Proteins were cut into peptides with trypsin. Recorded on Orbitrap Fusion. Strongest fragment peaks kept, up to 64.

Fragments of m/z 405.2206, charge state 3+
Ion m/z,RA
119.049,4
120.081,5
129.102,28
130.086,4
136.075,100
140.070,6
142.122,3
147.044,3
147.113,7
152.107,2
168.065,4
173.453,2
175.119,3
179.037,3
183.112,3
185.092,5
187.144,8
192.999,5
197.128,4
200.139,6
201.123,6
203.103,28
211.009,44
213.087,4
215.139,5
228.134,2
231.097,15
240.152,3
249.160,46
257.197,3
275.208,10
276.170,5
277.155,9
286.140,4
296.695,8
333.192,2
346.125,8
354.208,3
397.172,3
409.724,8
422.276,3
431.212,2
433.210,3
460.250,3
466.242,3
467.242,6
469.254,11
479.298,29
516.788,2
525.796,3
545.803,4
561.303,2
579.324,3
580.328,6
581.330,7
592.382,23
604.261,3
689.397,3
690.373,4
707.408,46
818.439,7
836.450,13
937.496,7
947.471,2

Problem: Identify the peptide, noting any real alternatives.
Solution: YLTEDLGFKK [99%]

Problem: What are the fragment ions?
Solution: 120.081 is Imm-F | 129.102 is y1-18 | 130.086 is y1-17 | 136.075 is Imm-Y | 147.113 is y1 | 187.144 is internal-LT-28 | 197.128 is internal-LT-18 | 203.103 is internal-TE-28 | 213.087 is internal-TE-18 | 215.139 is internal-LT | 231.097 is internal-TE | 240.152 is y4^2 | 249.160 is a2 | 257.197 is y2-18 | 275.208 is y2 | 276.170 is internal-FK | 277.155 is b2 | 286.140 is internal-DLG | 296.695 is y5^2 | 333.192 is internal-GFK | 346.125 is internal-TED | 354.208 is y6^2 | 409.724 is y7-18^2 | 422.276 is y3 | 433.210 is internal-DLGF | 460.250 is y8-18^2 | 469.254 is y8^2 | 479.298 is y4 | 516.788 is y9-18^2 | 525.796 is y9^2 | 592.382 is y5 | 604.261 is b5-18 | 689.397 is y6-18 | 707.408 is y6 | 818.439 is y7-18 | 836.450 is y7 | 937.496 is y8

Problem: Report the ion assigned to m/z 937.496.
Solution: m/z 937.496 represents y8, namely the last 8 residues (TEDLGFKK), charge 1+.